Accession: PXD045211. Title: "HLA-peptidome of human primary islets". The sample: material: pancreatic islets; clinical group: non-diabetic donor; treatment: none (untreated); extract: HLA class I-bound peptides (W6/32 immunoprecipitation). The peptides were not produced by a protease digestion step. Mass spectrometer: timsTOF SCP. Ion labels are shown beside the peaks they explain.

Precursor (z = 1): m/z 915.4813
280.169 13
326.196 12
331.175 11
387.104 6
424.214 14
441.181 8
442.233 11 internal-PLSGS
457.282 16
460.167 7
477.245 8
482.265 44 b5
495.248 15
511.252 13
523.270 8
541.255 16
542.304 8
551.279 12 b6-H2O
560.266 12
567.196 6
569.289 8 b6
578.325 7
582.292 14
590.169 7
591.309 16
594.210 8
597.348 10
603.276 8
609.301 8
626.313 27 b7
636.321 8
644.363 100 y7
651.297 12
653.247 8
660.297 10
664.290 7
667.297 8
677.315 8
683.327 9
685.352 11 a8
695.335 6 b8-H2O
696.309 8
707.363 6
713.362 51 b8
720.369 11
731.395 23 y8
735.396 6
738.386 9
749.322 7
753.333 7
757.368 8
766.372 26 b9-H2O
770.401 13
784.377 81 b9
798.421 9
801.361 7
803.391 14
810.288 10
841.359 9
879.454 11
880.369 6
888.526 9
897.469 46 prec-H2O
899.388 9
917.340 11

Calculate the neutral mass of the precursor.
(m/z − 1.00728) × 1 = 914.474 Da.

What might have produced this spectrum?
SPSPLSGSAL
ID confidence: very high

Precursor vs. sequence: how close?
Error +3.4 ppm vs. calculated m/z 915.4782.